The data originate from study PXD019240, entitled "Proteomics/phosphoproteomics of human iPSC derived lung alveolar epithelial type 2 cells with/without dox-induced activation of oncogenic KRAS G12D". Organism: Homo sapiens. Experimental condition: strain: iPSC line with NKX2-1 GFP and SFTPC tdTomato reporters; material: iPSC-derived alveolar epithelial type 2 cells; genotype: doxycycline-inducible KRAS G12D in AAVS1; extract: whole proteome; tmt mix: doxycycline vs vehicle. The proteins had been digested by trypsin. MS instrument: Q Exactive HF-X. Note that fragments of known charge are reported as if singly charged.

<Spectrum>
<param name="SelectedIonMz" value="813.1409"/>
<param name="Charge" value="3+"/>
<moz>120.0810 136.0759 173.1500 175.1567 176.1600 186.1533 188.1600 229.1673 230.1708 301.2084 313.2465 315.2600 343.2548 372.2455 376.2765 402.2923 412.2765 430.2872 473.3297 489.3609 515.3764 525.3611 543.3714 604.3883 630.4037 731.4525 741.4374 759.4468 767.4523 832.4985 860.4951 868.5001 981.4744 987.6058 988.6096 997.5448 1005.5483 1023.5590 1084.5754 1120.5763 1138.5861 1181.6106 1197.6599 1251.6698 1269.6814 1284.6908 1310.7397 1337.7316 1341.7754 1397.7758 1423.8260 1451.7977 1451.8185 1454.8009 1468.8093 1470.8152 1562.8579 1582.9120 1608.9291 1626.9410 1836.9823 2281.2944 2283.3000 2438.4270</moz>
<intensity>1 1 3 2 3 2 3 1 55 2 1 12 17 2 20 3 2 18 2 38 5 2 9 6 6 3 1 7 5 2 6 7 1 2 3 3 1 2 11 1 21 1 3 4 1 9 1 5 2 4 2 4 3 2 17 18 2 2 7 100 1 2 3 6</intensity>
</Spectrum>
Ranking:
1. [+229.1629]-AATC[+57.0215]FAEK[+229.1629]LPSSNLLK[+229.1629], probability 90%
Modifications: a TMT 6/10/11-plex tag on the N-terminus, carbamidomethylation on C4, a TMT 6/10/11-plex tag on K8 and a TMT 6/10/11-plex tag on K16; Monoisotopic mass: 2436.4019 Da; Error: -0.4 ppm; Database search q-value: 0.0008; Protein: Starch-binding domain-containing protein 1 (STBD1, O95210); Residues: 165-180
Fragment ions: {"y1": 376.2765, "y2": 489.3609, "y7": 987.6058, "b1": 301.2084, "b2": 372.2455, "b8": 1337.7316, "F immonium": 120.0810, "cleaved tag": 230.1708}